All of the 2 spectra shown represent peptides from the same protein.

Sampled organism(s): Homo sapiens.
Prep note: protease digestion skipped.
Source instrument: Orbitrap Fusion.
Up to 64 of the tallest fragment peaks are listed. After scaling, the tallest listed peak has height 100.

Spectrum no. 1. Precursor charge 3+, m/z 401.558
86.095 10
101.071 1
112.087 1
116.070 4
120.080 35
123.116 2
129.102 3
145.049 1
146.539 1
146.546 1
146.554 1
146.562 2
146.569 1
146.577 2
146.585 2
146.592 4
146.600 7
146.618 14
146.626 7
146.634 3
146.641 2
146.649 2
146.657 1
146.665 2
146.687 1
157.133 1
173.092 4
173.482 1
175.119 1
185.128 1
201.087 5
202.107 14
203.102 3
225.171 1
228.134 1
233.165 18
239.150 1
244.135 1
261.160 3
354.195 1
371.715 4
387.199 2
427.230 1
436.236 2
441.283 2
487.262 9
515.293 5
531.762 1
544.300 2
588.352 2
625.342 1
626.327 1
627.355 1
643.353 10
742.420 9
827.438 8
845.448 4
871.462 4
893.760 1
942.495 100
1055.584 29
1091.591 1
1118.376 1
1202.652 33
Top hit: FIAEVQKRDP (confidence 99%)
Peak labels:
ion	m/z
y1	116.070
y3	387.199
y4	515.293
y5	643.353
y6	742.420
y6^2	371.715
y7	871.462
y7^2	436.236
y8	942.495
y9	1055.584
b2	261.160
b9^2	544.300
y5-H2O	625.342
y5-NH3	626.327
y7-H2O^2	427.230
a2	233.165
precursor	1202.652
int IA-CO	157.133
int AE-CO	173.092
int IA	185.128
int AE	201.087
int VQ	228.134
L/I immonium	86.095
Q immonium	101.071
R-NH3 immonium	112.087
F immonium	120.080

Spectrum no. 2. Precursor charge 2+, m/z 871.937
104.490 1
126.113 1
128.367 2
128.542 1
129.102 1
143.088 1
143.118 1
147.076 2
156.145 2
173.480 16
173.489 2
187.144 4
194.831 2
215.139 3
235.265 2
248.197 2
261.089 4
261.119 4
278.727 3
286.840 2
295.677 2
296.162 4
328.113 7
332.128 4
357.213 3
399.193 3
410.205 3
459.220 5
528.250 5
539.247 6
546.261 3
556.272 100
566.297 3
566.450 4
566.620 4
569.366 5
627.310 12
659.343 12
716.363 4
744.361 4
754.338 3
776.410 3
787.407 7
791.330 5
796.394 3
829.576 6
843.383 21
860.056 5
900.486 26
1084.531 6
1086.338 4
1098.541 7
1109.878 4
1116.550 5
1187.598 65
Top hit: TLMEAIQISEAPPTNQ (confidence 99%)
Peak labels:
ion	m/z
y1	147.076
y2	261.119
y4	459.220
y5	556.272
y6	627.310
y8	843.383
y10	1084.531
b2	215.139
b5	546.261
b6	659.343
b7	787.407
b8	900.486
b10	1116.550
b11	1187.598
y5-NH3	539.247
b5-H2O	528.250
b10-H2O	1098.541
a2	187.144
int ME	261.089
int PPT	296.162
int MEA	332.128
int PPTN	410.205

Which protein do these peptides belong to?
Melanoma-associated antigen D1 (MAGED1, Q9Y5V3).

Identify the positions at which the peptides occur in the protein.
TLMEAIQISEAPPTNQ (29-44), FIAEVQKRDP (650-659).

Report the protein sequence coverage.
26 of 778 residues; coverage 3%.